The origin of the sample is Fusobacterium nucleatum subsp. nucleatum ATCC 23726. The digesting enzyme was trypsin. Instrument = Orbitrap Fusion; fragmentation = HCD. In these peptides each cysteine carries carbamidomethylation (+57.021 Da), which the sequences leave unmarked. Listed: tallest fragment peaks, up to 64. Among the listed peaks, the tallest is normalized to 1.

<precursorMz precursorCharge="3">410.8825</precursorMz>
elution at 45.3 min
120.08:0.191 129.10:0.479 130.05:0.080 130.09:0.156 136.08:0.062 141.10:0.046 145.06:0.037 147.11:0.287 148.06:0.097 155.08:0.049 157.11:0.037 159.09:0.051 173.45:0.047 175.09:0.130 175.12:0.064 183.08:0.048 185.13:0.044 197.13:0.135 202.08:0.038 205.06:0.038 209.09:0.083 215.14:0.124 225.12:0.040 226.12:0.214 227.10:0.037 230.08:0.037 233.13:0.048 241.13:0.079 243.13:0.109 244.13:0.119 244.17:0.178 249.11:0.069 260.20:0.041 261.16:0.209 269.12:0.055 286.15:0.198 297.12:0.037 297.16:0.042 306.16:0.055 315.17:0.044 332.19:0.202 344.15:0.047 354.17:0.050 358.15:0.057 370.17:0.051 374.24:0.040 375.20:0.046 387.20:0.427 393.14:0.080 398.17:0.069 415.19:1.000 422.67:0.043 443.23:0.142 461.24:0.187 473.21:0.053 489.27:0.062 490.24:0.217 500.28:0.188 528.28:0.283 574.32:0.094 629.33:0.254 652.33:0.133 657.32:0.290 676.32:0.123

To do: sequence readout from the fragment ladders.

Given a precursor m/z of 410.8825 and a charge of 3+, the neutral mass equals 1229.626 Da.

Reading from the C-terminal end, the y series starts at water plus a proton (19.018):
y1 147.11: +128.09 = K
y2 261.16: +114.05 = N
y3 332.19: +71.03 = A
y4 461.24: +129.05 = E
y5 574.32: +113.08 = L/I
Last y ion to whole peptide (MH+): 656.31 = residues left unassigned

b series (read from the N-terminus; start 1.007, a proton):
b2 286.15: +285.14 = tentatively E + R, or V + W, order unknown
b3 415.19: +129.04 = E
b4 528.28: +113.09 = L/I
b5 657.32: +129.04 = E

Sequence with mass gaps: [285.14 Da]ELELEANK. L is written for L/I.

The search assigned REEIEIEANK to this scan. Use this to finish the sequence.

RE weighs 285.144, for the gap of 285.14.
Peptide mass: 1229.625 Da (calculated).

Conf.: high
Assignments: 129.10 y1-H2O, 130.09 y1-NH3, 147.11 y1, 215.14 int(EI-CO), 225.12 int(EI-H2O), 243.13 int(EI), 244.13 y2-NH3, 261.16 y2, 269.12 b2-NH3, 286.15 b2, 315.17 y3-NH3, 332.19 y3, 387.20 a3, 398.17 b3-NH3, 415.19 b3, 443.23 y4-H2O, 461.24 y4, 500.28 a4, 528.28 b4, 574.32 y5, 629.33 a5, 657.32 b5